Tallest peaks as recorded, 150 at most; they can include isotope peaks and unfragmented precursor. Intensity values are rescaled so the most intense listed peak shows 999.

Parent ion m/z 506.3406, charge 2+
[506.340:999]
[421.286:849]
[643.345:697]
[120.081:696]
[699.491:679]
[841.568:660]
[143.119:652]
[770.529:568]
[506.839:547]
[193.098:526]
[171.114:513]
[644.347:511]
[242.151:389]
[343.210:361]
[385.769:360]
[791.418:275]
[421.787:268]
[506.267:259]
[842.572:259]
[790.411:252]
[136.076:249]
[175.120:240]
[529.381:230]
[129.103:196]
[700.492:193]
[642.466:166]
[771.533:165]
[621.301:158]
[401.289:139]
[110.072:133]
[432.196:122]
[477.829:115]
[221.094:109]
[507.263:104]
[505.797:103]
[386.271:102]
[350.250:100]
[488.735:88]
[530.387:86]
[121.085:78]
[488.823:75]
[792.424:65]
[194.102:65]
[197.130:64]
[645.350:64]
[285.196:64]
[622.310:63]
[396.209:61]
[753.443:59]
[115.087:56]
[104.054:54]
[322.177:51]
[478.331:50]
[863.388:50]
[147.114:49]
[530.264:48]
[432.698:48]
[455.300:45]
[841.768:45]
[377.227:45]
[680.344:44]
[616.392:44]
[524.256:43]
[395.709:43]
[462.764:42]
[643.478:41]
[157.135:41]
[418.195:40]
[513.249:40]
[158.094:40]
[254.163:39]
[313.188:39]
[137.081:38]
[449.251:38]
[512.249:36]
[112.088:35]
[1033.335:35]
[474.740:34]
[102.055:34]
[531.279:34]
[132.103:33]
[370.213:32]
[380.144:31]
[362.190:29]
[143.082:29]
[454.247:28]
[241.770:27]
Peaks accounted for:
112.088 Imm-R-NH3
115.087 int(AA-CO)
143.082 int(AA)
143.119 a2
158.094 y1-NH3
171.114 b2
175.120 y1
242.151 b3
313.188 b4
350.250 y6²⁺
370.213 b5
385.769 y7²⁺
386.271 y7²⁺ 13C
401.289 y3
421.286 y8²⁺
421.787 y8²⁺ 13C
477.829 y9²⁺
478.331 y9²⁺ 13C
506.340 p²⁺
506.839 p²⁺ 13C
529.381 y4
530.387 y4 13C
642.466 y5
699.491 y6
700.492 y6 13C
770.529 y7
771.533 y7 13C
841.568 y8
842.572 y8 13C
Assignment: GLAAGLKLLR
P(correct): 0.99
Modified residues: none; Molecular formula: C46H86N14O11; Calculated mass: 1010.6600 Da; Precursor mass error: +6.5 ppm; Share of listed intensity explained: 56%; Cleavages seen: 8 of 9; Neutral mass: 1010.667 Da; Residues whose order the peaks leave open: none

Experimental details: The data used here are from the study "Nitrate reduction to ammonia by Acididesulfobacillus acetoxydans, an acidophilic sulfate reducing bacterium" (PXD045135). Species sampled: Acididesulfobacillus acetoxydans. Acididesulfobacillus acetoxydans, an acidophilic sulfate reducer, was grown with nitrate or sulfate as electron acceptor to find enzymes of dissimilatory nitrate reduction to ammonium. Comparative proteomics of four biological replicates per condition was performed. Sample details: strain: DSM 29876; material: cells; medium: anoxic basal medium with glycerol and yeast extract; time: mid-exponential phase; treatment: sulfate as electron acceptor (20 mM sulfate). enzyme=trypsin. Spectra from Orbitrap Exploris 480, fragmentation method HCD.